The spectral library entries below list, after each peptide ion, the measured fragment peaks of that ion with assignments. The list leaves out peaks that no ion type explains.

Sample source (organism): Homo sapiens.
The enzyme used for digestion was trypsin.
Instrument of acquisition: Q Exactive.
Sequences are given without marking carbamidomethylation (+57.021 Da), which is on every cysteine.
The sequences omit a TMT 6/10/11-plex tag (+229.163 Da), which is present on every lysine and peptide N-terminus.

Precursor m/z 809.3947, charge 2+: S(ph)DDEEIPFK
120.080,31 "F immonium" / 230.170,732 "cleaved tag" / 245.076,29 "int DE" / 259.092,25 "int EE"
374.118,33 "int DEE" / 376.275,436 "y_1+" / 397.168,34 "b_1+" / 414.217,90 "b_2-H3PO4+"
512.195,36 "b_2+" / 523.342,97 "y_2+" / 529.245,168 "b_3-H3PO4+" / 602.386,18 "y_3-H2O+"
620.395,999 "y_3+" / 627.219,69 "b_3+" / 658.287,86 "b_4-H3PO4+" / 728.271,19 "a_4+"
733.478,106 "y_4+" / 756.262,45 "b_4+" / 760.402,175 "p-H3PO4++" / 787.328,324 "b_5-H3PO4+"
857.311,32 "a_5+" / 862.519,25 "y_5+" / 885.304,72 "b_5+" / 900.411,140 "b_6-H3PO4+"
970.395,22 "a_6+" / 973.554,32 "y_6-H2O+" / 991.562,45 "y_6+" / 998.385,24 "b_6+"
1106.592,23 "y_7+"
ID confidence: firm

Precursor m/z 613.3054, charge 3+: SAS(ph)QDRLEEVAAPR
112.087,256 "R-NH3 immonium" / 157.108,65 "y_1-H2O+" / 158.092,301 "y_1-NH3+" / 175.119,677 "y_1+"
215.138,51 "int LE-CO" / 230.170,821 "cleaved tag" / 241.081,57 "int EE-H2O" / 243.134,55 "int LE"
255.145,999 "y_2-NH3+" / 259.092,59 "int EE" / 272.171,355 "y_2+" / 289.207,67 "a_1+"
317.202,339 "b_1+" / 326.182,136 "y_3-NH3+" / 343.208,125 "y_3+" / 360.244,109 "a_2+"
388.238,157 "b_2+" / 414.245,357 "y_4+" / 428.726,126 "b_6-H3PO4++" / 457.260,158 "b_3-H3PO4+"
513.314,417 "y_5+" / 520.795,289 "y_9++" / 549.791,107 "b_8-H3PO4++" / 580.646,267 "p-H3PO4+++"
580.979,490 "p-H3PO4+++ M+1" / 585.318,131 "b_4-H3PO4+" / 624.348,84 "y_6-H2O+" / 642.357,325 "y_6+"
663.847,147 "b_10-H3PO4++" / 664.347,165 "b_10-H3PO4++ M+1" / 699.365,324 "b_11-H3PO4++" / 700.345,308 "b_5-H3PO4+"
712.369,51 "y_13-H3PO4++" / 734.881,118 "b_12-H3PO4++" / 753.388,112 "y_7-H2O+" / 771.399,354 "y_7+"
884.483,301 "y_8+"
ID confidence: firm

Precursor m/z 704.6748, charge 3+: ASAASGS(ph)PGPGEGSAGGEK
155.081,318 "int PG" / 159.076,46 "int SA" / 187.071,82 "int GE" / 212.102,65 "int GPG"
230.170,999 "cleaved tag" / 244.092,57 "int GEG" / 273.212,94 "a_1+" / 284.124,275 "int PGE"
301.207,173 "b_1+" / 309.156,67 "int PGPG" / 341.144,194 "int GPGE" / 376.275,494 "y_1+"
388.239,222 "b_2+" / 431.280,144 "a_3+" / 441.266,78 "b_3-H2O+" / 459.275,383 "b_3+"
502.318,115 "a_4+" / 505.317,172 "y_2+" / 530.312,798 "b_4+" / 550.282,59 "y_10-H2O++"
562.340,243 "y_3+" / 589.350,96 "a_5+" / 599.335,108 "b_5-H2O+" / 617.345,476 "b_5+"
619.360,934 "y_4+" / 656.358,53 "b_6-H2O+" / 674.367,133 "b_6+" / 690.397,440 "y_5+"
743.387,561 "b_7-H3PO4+" / 777.429,218 "y_6+" / 816.435,47 "y_7-H2O+" / 834.450,444 "y_7+"
840.437,203 "b_8-H3PO4+" / 897.460,505 "b_9-H3PO4+" / 945.480,62 "y_8-H2O+" / 963.492,81 "y_8+"
995.435,49 "b_9+" / 1002.503,48 "y_9-H2O+" / 1020.516,140 "y_9+" / 1117.563,88 "y_10+"
ID confidence: firm

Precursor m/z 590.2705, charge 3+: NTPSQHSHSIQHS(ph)
110.071,999 "H immonium" / 167.081,14 "int PS-H2O" / 185.092,15 "int PS" / 225.098,256 "y_2-H3PO4+"
230.170,74 "cleaved tag" / 294.119,24 "int SHS-H2O" / 312.130,31 "int SHS" / 316.218,12 "a_1+"
323.074,117 "y_2+" / 338.182,24 "int HSI" / 344.212,96 "b_1+" / 353.156,28 "y_3-H3PO4+"
379.209,24 "int IQH" / 417.267,59 "a_2+" / 434.107,21 "y_3-NH3+" / 445.260,243 "b_2+"
447.735,21 "b_6++" / 466.241,45 "y_4-H3PO4+" / 482.246,36 "b_7-H2O++" / 491.251,57 "b_7++"
550.775,41 "b_8-H2O++" / 553.273,33 "y_5-H3PO4+" / 559.781,37 "b_8++" / 594.291,70 "b_9-H2O++"
601.351,37 "a_4+" / 603.296,49 "b_9++" / 611.338,41 "b_4-H2O+" / 629.344,110 "b_4+"
690.334,42 "y_6-H3PO4+" / 714.865,15 "b_11-H2O++" / 729.409,103 "a_5+" / 739.393,30 "b_5-H2O+"
757.404,200 "b_5+" / 866.465,34 "a_6+" / 894.465,37 "b_6+" / 981.495,32 "b_7+"
ID confidence: good

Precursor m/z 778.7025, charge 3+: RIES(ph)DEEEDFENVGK
120.080,408 "F immonium" / 157.097,57 "int VG" / 193.639,56 "b_1++" / 226.081,31 "int EN-H2O"
227.066,27 "int DE-H2O" / 230.169,433 "cleaved tag" / 235.107,78 "int DF-CO" / 244.092,38 "int EN"
245.076,32 "int DE" / 249.123,26 "int FE-CO" / 263.101,27 "int DF" / 277.117,41 "int FE"
314.701,117 "b_3++" / 349.212,98 "b_4-H3PO4++" / 376.274,360 "y_1+" / 386.270,94 "b_1+"
406.725,553 "b_5-H3PO4++" / 433.295,999 "y_2+" / 455.713,46 "b_5++" / 471.246,100 "b_6-H3PO4++"
482.327,64 "b_2-NH3+" / 520.235,29 "b_6++" / 532.364,279 "y_3+" / 535.767,144 "b_7-H3PO4++"
584.755,38 "b_7++" / 600.288,121 "b_8-H3PO4++" / 611.369,55 "b_3-NH3+" / 628.395,70 "b_3+"
629.379,67 "y_4-NH3+" / 646.405,274 "y_4+" / 657.801,592 "b_9-H3PO4++" / 697.417,41 "b_4-H3PO4+"
706.789,60 "b_9++" / 731.336,63 "b_10-H3PO4++" / 757.436,48 "y_5-H2O+" / 758.422,50 "y_5-NH3+"
775.447,117 "y_5+" / 795.855,45 "b_11-H3PO4++" / 812.443,158 "b_5-H3PO4+" / 922.515,58 "y_6+"
941.484,41 "b_6-H3PO4+" / 1070.527,47 "b_7-H3PO4+" / 1199.569,28 "b_8-H3PO4+" / 1314.597,114 "b_9-H3PO4+"
ID confidence: firm